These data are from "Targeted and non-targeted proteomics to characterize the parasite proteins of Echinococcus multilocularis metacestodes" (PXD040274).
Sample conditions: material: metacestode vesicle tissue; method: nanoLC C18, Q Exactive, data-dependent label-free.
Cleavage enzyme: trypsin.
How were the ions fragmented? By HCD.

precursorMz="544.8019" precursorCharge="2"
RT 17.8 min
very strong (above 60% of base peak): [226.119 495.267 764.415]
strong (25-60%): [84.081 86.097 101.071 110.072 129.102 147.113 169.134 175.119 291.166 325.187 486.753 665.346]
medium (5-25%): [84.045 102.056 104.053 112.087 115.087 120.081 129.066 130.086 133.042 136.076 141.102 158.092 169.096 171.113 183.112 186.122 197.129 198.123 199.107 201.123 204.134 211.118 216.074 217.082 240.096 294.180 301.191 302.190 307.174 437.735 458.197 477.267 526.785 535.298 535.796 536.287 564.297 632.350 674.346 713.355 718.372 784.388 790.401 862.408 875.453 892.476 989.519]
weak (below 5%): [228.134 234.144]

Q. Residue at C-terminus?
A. Lysine, written K.

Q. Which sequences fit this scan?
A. VPQVTSSVSGK
Estimated confidence: very high, 99%

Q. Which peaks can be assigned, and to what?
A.
ion	m/z
Q-NH3 immonium	84.045
K-NH3 immonium	84.081
Q immonium	101.071
y1-H2O	129.102
y1-NH3	130.086
y1	147.113
a2	169.134
int(VT-H2O)	183.112
y2-H2O	186.122
b2	197.129
int(PQ-CO)	198.123
int(VT)	201.123
y2	204.134
int(PQ)	226.119
int(QV)	228.134
y3	291.166
b3-H2O	307.174
b3	325.187
y9-H2O++	437.735
y5	477.267
y10-NH3++	486.753
y10++	495.267
prec-H2O++	535.796
prec-NH3++	536.287
y6	564.297
y7	665.346
y8	764.415
y9-NH3	875.453
y9	892.476
y10	989.519

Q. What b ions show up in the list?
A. b2 and b3.